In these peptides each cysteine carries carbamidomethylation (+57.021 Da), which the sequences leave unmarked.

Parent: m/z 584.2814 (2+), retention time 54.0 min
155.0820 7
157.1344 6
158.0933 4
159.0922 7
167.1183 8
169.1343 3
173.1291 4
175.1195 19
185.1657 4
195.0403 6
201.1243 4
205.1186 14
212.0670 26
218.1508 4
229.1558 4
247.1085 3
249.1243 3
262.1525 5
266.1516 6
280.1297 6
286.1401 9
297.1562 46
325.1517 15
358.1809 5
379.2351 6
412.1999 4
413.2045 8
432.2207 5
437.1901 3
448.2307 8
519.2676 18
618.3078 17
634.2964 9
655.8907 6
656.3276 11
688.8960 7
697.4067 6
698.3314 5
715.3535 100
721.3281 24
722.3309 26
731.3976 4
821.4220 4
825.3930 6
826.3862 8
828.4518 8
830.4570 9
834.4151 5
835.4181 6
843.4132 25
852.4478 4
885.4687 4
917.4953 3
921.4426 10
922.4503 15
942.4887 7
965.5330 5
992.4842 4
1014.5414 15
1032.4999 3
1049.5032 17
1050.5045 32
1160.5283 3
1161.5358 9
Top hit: ND(-18.01)IQPWQER
Est. probability: 90%
Elemental formula: C51H74N16O16 | Precursor mass error: +1.2 ppm | Matched intensity: 41% | Bonds covered: 5 of 8 | Source protein: Photosystem II CP43 reaction center protein (psbC, P10898) | Protein positions: 370-378 | Neutral mass: 1166.548 Da | Order not fixed by the main ion series: N1-D2, P5-W6, Q7-E8
What each peak is:
m/z 175.1195: y1
m/z 432.2207: y3
m/z 715.3535: y5
m/z 358.1809: y5(2+)
m/z 843.4132: y6
m/z 212.0670: b2
m/z 325.1517: b3
m/z 158.0933: y1-NH3
m/z 698.3314: y5-NH3
m/z 826.3862: y6-NH3
m/z 413.2045: y6-H2O(2+)
m/z 195.0403: b2-NH3
m/z 297.1562: a3
m/z 412.1999: QPW internal
m/z 159.0922: imm(W)

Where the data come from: organism=Chlamydomonas reinhardtii. Enzyme: trypsin. Which instrument? Orbitrap Exploris 480.